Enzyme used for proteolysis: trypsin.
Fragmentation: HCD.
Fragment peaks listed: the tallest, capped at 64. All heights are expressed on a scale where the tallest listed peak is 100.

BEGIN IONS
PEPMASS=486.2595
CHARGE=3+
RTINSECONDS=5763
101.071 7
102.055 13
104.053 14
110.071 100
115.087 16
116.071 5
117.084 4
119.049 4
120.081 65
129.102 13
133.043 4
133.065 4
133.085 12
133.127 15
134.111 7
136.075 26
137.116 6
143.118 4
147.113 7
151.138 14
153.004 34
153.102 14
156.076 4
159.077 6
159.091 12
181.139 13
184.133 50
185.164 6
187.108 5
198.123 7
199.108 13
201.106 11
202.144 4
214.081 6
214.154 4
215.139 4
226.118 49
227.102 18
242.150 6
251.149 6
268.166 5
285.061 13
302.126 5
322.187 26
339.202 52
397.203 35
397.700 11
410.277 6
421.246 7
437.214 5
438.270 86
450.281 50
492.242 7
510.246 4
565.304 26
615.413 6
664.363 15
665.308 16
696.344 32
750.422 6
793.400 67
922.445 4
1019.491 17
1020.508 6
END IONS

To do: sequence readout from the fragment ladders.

The precursor has m/z 486.2595 and charge 3+, which gives a neutral mass of 1455.757 Da.

Beginning at water plus a proton (19.018), read the y ions from the C-terminus:
y1 147.113: +128.095 = K
y3 450.281: +303.168 = a gap that may be F + R (this step gives no order)
y4 565.304: +115.023 = D
y5 696.344: +131.040 = M
y6 793.400: +97.056 = P
y7 922.445: +129.045 = E
y8 1019.491: +97.046 = P
Difference between MH+ and the last y ion: 437.27 = a gap that this step does not resolve

b series | from N-terminus | start H+ (1.007):
b2 226.118: +225.111 = a gap that may be P + Q (this step gives no order)
b3 339.202: +113.084 = L/I
b4 438.270: +99.068 = V
b6 664.363: +226.093 = a gap that may be E + P (this step gives no order)

Combined: [gap 225.111]LVPEPMD[gap 303.168]K. These steps give only the mass of each gap. L is written for L/I.

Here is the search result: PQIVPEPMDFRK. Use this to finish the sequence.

PQ weighs 225.111, for the gap of 225.111.
FR weighs 303.170, for the gap of 303.168.
The peptide's calculated mass is 1455.754 Da.

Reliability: 0.99
Annotation: immonium Q at 101.071, immonium E at 102.055, immonium M at 104.053, immonium F at 120.081, y1-H2O at 129.102, y1 at 147.113, a2 at 198.123, int PE-CO at 199.108, int QI-CO at 214.154, b2 at 226.118, int PE at 227.102, int QI at 242.150, b3 at 339.202, y6^2 at 397.203, a4 at 410.277, b4-NH3 at 421.246, b4 at 438.270, y3 at 450.281, y8^2 at 510.246, y4 at 565.304, b6 at 664.363, y5 at 696.344, y6 at 793.400, y7 at 922.445, y8 at 1019.491